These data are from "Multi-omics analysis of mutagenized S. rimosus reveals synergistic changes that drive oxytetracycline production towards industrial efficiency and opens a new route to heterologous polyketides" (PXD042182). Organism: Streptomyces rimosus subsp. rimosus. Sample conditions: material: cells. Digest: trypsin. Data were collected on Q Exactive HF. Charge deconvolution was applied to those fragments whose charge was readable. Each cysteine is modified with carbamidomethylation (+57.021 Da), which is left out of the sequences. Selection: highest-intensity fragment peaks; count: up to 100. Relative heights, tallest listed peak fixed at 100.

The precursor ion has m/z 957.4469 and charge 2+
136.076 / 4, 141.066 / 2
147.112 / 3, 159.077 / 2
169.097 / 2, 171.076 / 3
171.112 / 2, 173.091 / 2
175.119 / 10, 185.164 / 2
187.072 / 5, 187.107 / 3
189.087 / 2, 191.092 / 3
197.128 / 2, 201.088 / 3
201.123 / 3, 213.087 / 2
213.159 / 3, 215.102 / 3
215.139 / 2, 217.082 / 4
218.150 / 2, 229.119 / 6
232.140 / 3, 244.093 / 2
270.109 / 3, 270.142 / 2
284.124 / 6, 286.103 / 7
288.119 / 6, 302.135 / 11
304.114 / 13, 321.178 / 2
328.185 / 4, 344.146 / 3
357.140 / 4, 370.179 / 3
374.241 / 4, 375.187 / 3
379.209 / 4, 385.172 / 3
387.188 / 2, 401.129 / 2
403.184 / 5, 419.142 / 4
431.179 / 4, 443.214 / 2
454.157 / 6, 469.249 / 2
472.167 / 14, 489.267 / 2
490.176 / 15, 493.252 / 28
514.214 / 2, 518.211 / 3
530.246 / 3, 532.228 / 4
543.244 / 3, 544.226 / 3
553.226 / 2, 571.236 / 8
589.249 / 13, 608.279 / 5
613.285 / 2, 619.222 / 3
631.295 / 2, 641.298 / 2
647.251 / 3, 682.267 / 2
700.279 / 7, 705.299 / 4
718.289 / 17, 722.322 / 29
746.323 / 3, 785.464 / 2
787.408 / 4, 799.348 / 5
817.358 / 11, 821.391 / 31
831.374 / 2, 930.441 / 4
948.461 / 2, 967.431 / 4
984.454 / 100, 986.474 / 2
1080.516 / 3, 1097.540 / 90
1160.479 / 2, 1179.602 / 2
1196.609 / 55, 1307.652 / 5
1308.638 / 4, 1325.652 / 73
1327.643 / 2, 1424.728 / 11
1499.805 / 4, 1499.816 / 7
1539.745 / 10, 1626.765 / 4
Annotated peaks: 175.119 is y1, 232.140 is y2, 379.209 is y3, 493.252 is y4, 608.279 is y5, 722.322 is y6, 821.391 is y7, 984.454 is y8, 1097.540 is y9, 1196.609 is y10, 1325.652 is y11, 1424.728 is y12, 1539.745 is y13, 1626.765 is y14, 187.072 is b2, 288.119 is b3, 490.176 is b5, 589.249 is b6, 718.289 is b7, 817.358 is b8, 930.441 is b9, 705.299 is y6-NH3, 967.431 is y8-NH3, 1080.516 is y9-NH3, 270.109 is b3-H2O, 357.140 is b4-H2O, 472.167 is b5-H2O, 571.236 is b6-H2O, 700.279 is b7-H2O, 799.348 is b8-H2O, 159.077 is a2, 171.076 is int(TS-H2O), 185.164 is int(VI-CO), 187.107 is int(DV-CO), 189.087 is int(TS), 201.123 is int(VE-CO), 213.159 is int(VI), 215.102 is int(DV), 217.082 is int(DT), 229.119 is int(VE), 284.124 is int(SDV-H2O), 286.103 is int(DTS-H2O), 302.135 is int(SDV), 304.114 is int(DTS), 328.185 is int(VEV), 344.146 is int(DVE), 403.184 is int(TSDV), 419.142 is int(DTSD), 431.179 is int(SDVE), 443.214 is int(DVEV), 136.076 is immonium Y
Proposed sequence: ADTSDVEVIYVNDNFGR
Estimated confidence: almost certain, 99%
Elemental formula: C82H124N22O31; Monoisotopic mass: 1912.8803 Da; Share of listed intensity explained: 84%; Bond coverage: 15 of 16; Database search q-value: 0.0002; Species: Streptomyces rimosus; Order not fixed by the main ion series: A1-D2